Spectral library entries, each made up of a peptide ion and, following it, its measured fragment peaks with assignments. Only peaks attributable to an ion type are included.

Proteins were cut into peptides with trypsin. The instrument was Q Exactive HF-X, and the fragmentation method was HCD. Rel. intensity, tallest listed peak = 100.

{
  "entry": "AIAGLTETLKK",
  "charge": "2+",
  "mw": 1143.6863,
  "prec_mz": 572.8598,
  "mass": [157.136, 960.586, 185.131, 480.797, 889.550, 719.447, 147.115, 129.104, 313.192, 130.088, 256.169, 832.522, 242.154, 445.283, 343.241, 275.212, 489.349, 618.397, 416.766, 942.572, 471.795, 943.552],
  "rel": [100.00, 64.94, 51.27, 25.73, 24.77, 20.14, 16.28, 13.77, 9.66, 7.26, 7.14, 6.89, 6.28, 6.13, 5.67, 4.98, 4.89, 4.75, 3.63, 3.60, 2.75, 2.73],
  "ann": ["a2", "y9", "b2", "y9^2", "y8", "y6", "y1", "y1-H2O", "b4", "y1-NH3", "b3", "y7", "internal IAG", "y8^2", "internal TLK", "y2", "y4", "y5", "y7^2", "y9-H2O", "y9-H2O^2", "y9-NH3"]
}
Conf.: 99%

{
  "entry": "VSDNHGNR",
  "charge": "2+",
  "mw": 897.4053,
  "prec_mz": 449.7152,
  "mass": [400.181, 799.355, 346.188, 712.322, 483.249, 299.150, 391.668, 597.292, 159.115, 441.202, 175.122, 356.664, 242.129, 187.110, 110.073, 391.176, 348.151, 440.712, 290.638, 782.328, 695.296, 289.166, 525.249, 553.246, 203.069, 284.127, 302.138, 112.089, 252.113, 580.268, 454.172, 158.095],
  "rel": [100.00, 50.34, 49.80, 35.42, 34.59, 31.18, 27.98, 26.93, 22.00, 21.41, 21.07, 18.52, 17.69, 14.95, 13.39, 12.42, 12.32, 11.92, 10.83, 10.59, 5.52, 5.18, 5.00, 4.65, 4.31, 4.26, 4.01, 3.94, 3.76, 3.49, 3.22, 2.78],
  "ann": ["y7^2", "y7", "y3", "y6", "y4", "y5^2", "y7-NH3^2", "y5", "a2", "precursor-NH3^2", "y1", "y6^2", "y4^2", "b2", "immonium H", "y7-H2O^2", "y6-NH3^2", "precursor-H2O^2", "y5-NH3^2", "y7-NH3", "y6-NH3", "y2", "a5", "b5", "internal SD", "b3-H2O", "b3", "immonium R-NH3", "internal NH", "y5-NH3", "internal SDNH", "y1-NH3"]
}
Conf.: 99%

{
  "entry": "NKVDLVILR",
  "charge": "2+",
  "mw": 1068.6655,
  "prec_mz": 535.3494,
  "mass": [827.548, 728.477, 226.122, 243.149, 342.218, 613.449, 526.835, 175.122, 478.326, 500.364, 225.138, 324.206, 401.293, 325.191],
  "rel": [100.00, 94.22, 46.08, 35.52, 33.53, 29.90, 27.71, 21.60, 14.42, 13.65, 8.81, 8.72, 8.45, 8.27],
  "ann": ["y7", "y6", "b2-NH3", "b2", "b3", "y5", "precursor-NH3^2", "y1", "y8^2", "y4", "b2-H2O", "b3-H2O", "y3", "b3-NH3"]
}
Conf.: 99%